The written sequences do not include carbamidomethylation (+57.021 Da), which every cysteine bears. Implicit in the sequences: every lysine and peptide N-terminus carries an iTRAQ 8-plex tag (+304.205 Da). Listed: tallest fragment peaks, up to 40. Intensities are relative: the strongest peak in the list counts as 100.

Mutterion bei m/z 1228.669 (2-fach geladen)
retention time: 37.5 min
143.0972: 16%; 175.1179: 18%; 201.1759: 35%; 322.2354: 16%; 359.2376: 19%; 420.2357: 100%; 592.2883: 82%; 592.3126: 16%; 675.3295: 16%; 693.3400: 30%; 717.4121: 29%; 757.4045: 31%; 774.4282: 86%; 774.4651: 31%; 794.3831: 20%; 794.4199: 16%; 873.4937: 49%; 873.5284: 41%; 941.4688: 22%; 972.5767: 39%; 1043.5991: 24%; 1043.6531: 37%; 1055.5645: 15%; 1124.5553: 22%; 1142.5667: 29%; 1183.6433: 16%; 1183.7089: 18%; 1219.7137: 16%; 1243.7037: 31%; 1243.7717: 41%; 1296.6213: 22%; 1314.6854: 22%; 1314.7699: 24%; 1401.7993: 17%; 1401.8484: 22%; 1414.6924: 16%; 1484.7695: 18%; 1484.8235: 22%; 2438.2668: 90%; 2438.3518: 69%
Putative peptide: DGDTTFNSATVAVVGPNFLAR
Probability: 99%
Modifications: only the fixed ones | Intensity explained: 51% | Backbone bonds with an ion: 15 of 20 | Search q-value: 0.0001 | Source protein: Pectinesterase (Ahy_B02g057814, A0A445AD05) | Protein positions: 360-380 | Measured neutral mass: 2455.323 Da
Annotated peaks:
175.1179	y_1
359.2376	y_3
420.2357	b_1
592.2883	b_3
675.3295	b_4-H2O
693.3400	b_4
717.4121	y_6
757.4045	y_7-NH3
774.4282	y_7
794.3831	b_5
873.4937	y_8
941.4688	b_6
972.5767	y_9
1043.5991	y_10
1243.7037	y_12
1296.6213	b_10-H2O
1314.7699	y_13
1401.7993	y_14

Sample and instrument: The analysed material came from Arachis hypogaea. Recorded for this sample: run type: fraction series; material: shell; extract: high-pH reversed-phase peptide fraction; itraq channels: mixed treatment conditions. Digest: trypsin. Instrument | TripleTOF 5600.